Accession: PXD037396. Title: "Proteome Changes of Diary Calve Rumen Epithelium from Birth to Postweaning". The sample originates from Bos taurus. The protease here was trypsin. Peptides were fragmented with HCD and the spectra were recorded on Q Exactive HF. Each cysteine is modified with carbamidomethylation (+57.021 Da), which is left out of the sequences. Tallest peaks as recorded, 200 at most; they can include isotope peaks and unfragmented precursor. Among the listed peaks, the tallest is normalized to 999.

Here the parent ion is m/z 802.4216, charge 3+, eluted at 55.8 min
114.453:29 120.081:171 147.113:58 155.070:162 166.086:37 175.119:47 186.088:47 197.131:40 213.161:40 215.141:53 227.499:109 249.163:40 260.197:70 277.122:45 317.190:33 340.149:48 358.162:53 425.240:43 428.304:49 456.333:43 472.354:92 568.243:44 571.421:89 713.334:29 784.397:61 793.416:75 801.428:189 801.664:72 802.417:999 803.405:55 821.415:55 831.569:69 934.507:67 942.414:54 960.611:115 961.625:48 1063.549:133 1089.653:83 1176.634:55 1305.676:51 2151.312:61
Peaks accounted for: 147.113 = y1 +K | 260.197 = y2 +I | 472.354 = y4 +LV | 571.421 = y5 +V | 831.569 = y7 +FL | 960.611 = y8 +E | 1089.653 = y9 +E | 358.162 = b3 +ELD | 942.414 = b9 | 340.149 = b3-H2O | 215.141 = a2 | 213.161 = int LV | 120.081 = Imm-F
Plausible peptides: {"ELDINQDGGINFEEFLVLVIK": "99%"}
Mods: none
Error: -4.0 ppm
Matched intensity: 27%
Bonds covered: 9 of 20
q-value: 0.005
Precursor neutral mass: 2404.243 Da